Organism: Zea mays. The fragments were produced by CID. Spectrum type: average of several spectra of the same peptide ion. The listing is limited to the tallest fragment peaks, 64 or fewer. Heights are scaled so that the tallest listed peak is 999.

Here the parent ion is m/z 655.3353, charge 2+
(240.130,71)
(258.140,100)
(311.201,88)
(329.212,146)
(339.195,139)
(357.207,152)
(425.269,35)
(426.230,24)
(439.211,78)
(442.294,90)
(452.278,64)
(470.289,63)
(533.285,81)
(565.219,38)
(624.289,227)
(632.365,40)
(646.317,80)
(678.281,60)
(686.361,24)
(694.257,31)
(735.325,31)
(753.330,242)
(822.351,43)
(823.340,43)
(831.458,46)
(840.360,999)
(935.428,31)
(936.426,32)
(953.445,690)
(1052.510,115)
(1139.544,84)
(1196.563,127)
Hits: {"LGSVISEGQYEK": 0.99}
Modifications: none | Theoretical neutral mass: 1308.6561 Da | Bond coverage: 8 of 11 | From protein: Aminoaldehyde dehydrogenase 2 (AMADH2, C6KEM4) | Taxon: Zea mays | Order not fixed by the main ion series: G8-Q9, Y10-K12
Explained peaks: b3-H2O = 240.13 | b3 = 258.14 | a4 = 329.21 | b4-H2O = 339.20 | b4 = 357.21 | y3 = 439.21 | a5 = 442.29 | b5-H2O = 452.28 | b5 = 470.29 | y5 = 624.29 | precursor-H2O++ = 646.32 | b7 = 686.36 | y6-H2O = 735.33 | y6 = 753.33 | y7-H2O = 822.35 | y7-NH3 = 823.34 | y7 = 840.36 | y8-H2O = 935.43 | y8-NH3 = 936.43 | y8 = 953.45 | y9 = 1052.51 | y10 = 1139.54 | y11 = 1196.56